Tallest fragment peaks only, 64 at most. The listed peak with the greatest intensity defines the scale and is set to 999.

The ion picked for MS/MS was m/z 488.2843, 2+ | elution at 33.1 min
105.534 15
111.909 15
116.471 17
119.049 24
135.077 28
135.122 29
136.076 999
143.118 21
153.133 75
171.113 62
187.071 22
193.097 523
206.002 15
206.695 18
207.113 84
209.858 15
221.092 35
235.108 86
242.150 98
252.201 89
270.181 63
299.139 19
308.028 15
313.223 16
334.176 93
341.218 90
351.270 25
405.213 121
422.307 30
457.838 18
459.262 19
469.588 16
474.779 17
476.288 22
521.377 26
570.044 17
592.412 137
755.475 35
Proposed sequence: GYYAVAVVK[Label:13C(6)]
P(correct): 99%
Modifications: a heavy SILAC label on K9 | Chemical formula: C41[13C]6H72N10O12 | Calculated monoisotopic mass: 974.5532 Da | Mass error: +0.8 ppm | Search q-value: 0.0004 | Observed mass: 974.554 Da
Fragment assignments:
- 135.122: y1-H2O
- 136.076: Y immonium
- 143.118: int. AV-CO
- 153.133: y1
- 171.113: int. AV
- 193.097: a2
- 207.113: int. YA-CO
- 221.092: b2
- 235.108: int. YA
- 242.150: int. AVA
- 252.201: y2
- 270.181: int. VAV
- 334.176: int. YAV
- 341.218: int. AVAV
- 351.270: y3
- 405.213: int. YAVA
- 422.307: y4
- 521.377: y5
- 592.412: y6
- 755.475: y7

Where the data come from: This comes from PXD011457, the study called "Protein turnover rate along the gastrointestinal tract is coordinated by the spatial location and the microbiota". Sample species: Mus musculus. The study measures protein turnover and expression of intestinal epithelial cell proteins in mice by in vivo stable isotope labelling over time. Five intestinal segments are compared, and germ-free mice are compared with conventionally raised mice. Sample details: treatment: germ-free. The digest was prepared with trypsin. Spectra were acquired by HCD fragmentation.